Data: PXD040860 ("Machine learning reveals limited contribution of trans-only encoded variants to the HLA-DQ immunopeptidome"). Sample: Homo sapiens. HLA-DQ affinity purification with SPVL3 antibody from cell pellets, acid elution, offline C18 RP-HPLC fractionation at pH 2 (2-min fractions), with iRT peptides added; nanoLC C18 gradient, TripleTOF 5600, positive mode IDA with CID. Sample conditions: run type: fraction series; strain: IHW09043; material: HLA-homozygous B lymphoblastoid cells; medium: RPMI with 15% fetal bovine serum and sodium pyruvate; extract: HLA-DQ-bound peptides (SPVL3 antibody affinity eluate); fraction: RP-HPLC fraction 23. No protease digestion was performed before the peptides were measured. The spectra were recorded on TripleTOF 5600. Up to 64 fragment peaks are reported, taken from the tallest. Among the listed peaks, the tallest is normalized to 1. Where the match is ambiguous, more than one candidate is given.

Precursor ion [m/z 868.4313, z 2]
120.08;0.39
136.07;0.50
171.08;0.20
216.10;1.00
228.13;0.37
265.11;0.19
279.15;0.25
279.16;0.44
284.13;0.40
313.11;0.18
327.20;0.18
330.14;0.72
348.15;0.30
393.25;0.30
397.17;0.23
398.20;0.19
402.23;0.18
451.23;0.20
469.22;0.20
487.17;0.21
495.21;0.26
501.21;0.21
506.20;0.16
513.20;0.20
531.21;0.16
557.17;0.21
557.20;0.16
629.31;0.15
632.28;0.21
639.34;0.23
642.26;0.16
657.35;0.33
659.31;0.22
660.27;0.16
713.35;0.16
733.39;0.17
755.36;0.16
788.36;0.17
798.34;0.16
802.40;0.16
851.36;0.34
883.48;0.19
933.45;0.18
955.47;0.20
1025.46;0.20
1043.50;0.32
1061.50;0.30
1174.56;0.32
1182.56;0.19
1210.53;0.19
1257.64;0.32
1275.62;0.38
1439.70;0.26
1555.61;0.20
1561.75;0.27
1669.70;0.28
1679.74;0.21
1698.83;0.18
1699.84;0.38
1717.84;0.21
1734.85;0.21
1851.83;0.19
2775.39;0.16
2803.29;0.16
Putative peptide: YDFSFKSSVITLNTN
Assignment confidence: 99%
Mods: none | Molecular formula: C79H118N18O26 | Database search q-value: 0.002 | From protein: Apolipoprotein B-100 (APOB, P04114) | Location: 3339-3353 | Order taken from the database: Y1-S4, S7-V9, N13-T14
Fragment assignments: 120.08 = imm. F, 136.07 = imm. Y, 216.10 = y2-H2O+, 330.14 = y3-H2O+, 348.15 = y3+, 402.23 = int(KSSV), 513.20 = b4+, 629.31 = b11-H2O++, 642.26 = b5-H2O+, 657.35 = y6-H2O+, 660.27 = b5+, 788.36 = b6+, 802.40 = b14++, 1043.50 = b9-H2O+, 1061.50 = b9+, 1174.56 = b10+, 1257.64 = b11-H2O+, 1275.62 = b11+, 1439.70 = y13-H2O+